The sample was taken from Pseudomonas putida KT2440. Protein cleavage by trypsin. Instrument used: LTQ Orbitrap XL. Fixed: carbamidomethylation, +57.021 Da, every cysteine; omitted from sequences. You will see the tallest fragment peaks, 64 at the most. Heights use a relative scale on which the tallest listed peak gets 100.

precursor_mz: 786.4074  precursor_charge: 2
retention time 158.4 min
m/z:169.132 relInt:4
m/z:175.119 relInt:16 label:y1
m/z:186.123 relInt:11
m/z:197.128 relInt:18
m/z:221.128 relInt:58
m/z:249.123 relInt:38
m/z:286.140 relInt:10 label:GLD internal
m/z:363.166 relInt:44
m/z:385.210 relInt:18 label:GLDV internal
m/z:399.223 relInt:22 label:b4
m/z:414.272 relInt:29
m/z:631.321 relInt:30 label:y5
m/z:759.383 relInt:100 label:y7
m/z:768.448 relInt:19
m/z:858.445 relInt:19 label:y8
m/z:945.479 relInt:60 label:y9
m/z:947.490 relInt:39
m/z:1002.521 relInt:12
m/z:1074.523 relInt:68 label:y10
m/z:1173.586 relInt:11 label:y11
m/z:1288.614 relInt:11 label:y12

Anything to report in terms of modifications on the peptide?
Modifications to report: none.

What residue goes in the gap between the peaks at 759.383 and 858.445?
A residue mass of 99.068, that of valine (V), matches the observed gap of 99.062.

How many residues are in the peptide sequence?
15 residues.

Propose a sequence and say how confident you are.
IGLDVESVGAPMVER
ID confidence: high, 99%

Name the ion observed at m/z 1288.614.
The peak at m/z 1288.614 comes from y12, that is, the last 12 residues (DVESVGAPMVER), charge 1+.

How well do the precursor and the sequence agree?
Calculation gives m/z 786.4085, hence an error of -1.4 ppm.

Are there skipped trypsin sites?
The peptide contains none.